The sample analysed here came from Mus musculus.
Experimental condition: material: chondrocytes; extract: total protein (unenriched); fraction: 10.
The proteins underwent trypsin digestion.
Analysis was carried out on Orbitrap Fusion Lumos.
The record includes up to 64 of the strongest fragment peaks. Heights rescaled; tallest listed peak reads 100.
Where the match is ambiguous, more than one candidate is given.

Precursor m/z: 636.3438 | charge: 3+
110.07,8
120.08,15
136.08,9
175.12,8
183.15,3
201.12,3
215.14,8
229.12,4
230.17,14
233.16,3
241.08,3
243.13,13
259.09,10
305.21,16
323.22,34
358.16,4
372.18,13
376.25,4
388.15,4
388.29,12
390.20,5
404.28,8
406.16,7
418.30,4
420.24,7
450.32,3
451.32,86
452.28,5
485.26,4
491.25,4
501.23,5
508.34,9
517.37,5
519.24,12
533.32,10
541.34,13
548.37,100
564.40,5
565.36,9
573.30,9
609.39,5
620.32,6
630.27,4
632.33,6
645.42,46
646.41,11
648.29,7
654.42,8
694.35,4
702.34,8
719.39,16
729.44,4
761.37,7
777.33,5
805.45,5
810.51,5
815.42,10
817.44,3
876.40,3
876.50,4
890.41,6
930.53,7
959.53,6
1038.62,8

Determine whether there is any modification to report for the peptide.
Yes. On the peptide: carbamidomethylation on C10 and a TMTpro tag on K13.

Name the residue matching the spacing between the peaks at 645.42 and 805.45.
With a residue mass of 160.03, cysteine (C) with carbamidomethylation matches the gap of 160.03.

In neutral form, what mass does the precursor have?
Multiplying (m/z − 1.00728) by 3 gives a neutral mass of 1906.010 Da.

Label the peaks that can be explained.
451.32 (y1 +K(tmtpro)) | 548.37 (y2 +P) | 645.42 (y3 +P) | 323.22 (y3(2+)) | 805.45 (y4 +C(cam)) | 243.13 (b2 +IE) | 372.18 (b3 +E) | 519.24 (b4 +F) | 632.33 (b5 +L) | 761.37 (b6 +E) | 890.41 (b7 +E) | 501.23 (b4-H2O) | 215.14 (a2) | 491.25 (a4) | 201.12 (int. EV-CO) | 229.12 (int. EV) | 241.08 (int. EE-H2O) | 259.09 (int. EE) | 358.16 (int. EEV) | 388.15 (int. EEF-H2O) | 390.20 (int. EFL) | 406.16 (int. EEF) | 120.08 (imm. F) | 305.21 (cleaved tag)

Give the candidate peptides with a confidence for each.
IEEFLEEVLC(cam)PPK(tmtpro) [confident]

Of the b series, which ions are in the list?
b2, b3, b4, b5, b6 and b7.

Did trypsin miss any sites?
No.

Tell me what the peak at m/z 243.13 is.
m/z 243.13 is identified as b2, representing the first 2 residues (IE), charge 1+.